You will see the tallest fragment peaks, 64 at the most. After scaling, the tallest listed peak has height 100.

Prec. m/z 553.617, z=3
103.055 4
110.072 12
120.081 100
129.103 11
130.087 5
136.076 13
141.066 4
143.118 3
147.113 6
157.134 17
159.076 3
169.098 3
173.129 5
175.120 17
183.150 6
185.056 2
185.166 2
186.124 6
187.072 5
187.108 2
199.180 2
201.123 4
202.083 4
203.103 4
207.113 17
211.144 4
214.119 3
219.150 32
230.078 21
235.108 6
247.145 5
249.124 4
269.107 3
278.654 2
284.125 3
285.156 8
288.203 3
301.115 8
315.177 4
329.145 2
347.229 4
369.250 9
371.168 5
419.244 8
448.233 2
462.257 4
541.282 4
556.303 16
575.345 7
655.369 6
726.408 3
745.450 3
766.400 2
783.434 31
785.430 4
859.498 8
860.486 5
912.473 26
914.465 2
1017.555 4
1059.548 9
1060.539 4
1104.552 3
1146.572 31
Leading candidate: IADNVSFEGAVHMIR
Posterior probability: 99%
Mods: none | Elemental formula: C72H115N21O22S | Source protein: Polymer-forming cytoskeletal protein (HMPREF9195_02099, A0AA87NPF6) | Order not fixed by the main ion series: I1-V5
Annotated peaks: y_1 +R = 175.120 | y_2 +I = 288.203 | y_3 +M = 419.244 | y_4 +H = 556.303 | y_4++ = 278.654 | y_5 +V = 655.369 | y_6 +A = 726.408 | y_7 +G = 783.434 | y_8 +E = 912.473 | y_9 +F = 1059.548 | y_10 +S = 1146.572 | y_7-NH3 = 766.400 | a_2 = 157.134 | internal AD-CO = 159.076 | internal VS-H2O = 169.098 | internal NV-CO = 186.124 | internal AD = 187.072 | internal VS = 187.108 | internal DN-CO = 202.083 | internal SF-CO = 207.113 | internal NV = 214.119 | internal DN = 230.078 | internal SF = 235.108 | internal HM = 269.107 | internal ADN = 301.115 | internal DNV = 329.145 | H immonium = 110.072 | F immonium = 120.081

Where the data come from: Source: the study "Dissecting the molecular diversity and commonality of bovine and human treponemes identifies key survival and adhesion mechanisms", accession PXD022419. The sample: material: cell pellet. The peptides result from digestion with trypsin. Mass spectrometer: Q Exactive.